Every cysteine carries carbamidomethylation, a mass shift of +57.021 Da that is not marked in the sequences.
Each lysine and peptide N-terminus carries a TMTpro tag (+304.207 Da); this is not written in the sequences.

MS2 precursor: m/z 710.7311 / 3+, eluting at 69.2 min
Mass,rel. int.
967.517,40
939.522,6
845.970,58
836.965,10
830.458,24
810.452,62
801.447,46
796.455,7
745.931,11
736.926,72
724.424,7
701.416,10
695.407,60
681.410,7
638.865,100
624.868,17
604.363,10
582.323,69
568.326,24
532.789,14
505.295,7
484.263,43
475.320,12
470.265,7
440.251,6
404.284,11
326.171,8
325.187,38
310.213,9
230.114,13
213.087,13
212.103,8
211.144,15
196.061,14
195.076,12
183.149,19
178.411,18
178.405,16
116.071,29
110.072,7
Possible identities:
1) VAPEEHPVLLTEAPLNP 99%
Mods: only the fixed ones | Theoretical neutral mass: 2129.1693 Da | Precursor mass error: +1.0 ppm | Matched intensity: 85% | Bonds covered: 14 of 16 | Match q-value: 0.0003 | Neutral mass: 2129.171 Da | Specificity: one end was not made by the enzyme | Order not fixed by the main ion series: P3-E4, P14-L15
Annotated peaks: 116.071: y_1, 230.114: y_2, 440.251: y_4, 404.284: b_1, 475.320: b_2, 701.416: b_4, 830.458: b_5, 967.517: b_6, 484.263: b_6 2+, 532.789: b_7 2+, 582.323: b_8 2+, 638.865: b_9 2+, 695.407: b_10 2+, 745.931: b_11 2+, 810.452: b_12 2+, 845.970: b_13 2+, 212.103: y_2-H2O, 213.087: y_2-NH3, 325.187: y_3-H2O, 326.171: y_3-NH3, 736.926: b_11-H2O 2+, 801.447: b_12-H2O 2+, 836.965: b_13-H2O 2+, 939.522: a_6, 183.149: internal PL-CO, 211.144: internal PL, 310.213: internal PVL, 110.072: imm(H)

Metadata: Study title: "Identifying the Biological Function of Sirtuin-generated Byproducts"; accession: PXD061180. The biological source of the sample is Homo sapiens. Enzyme: trypsin. The instrument was Orbitrap Fusion Lumos, and the fragmentation method was HCD.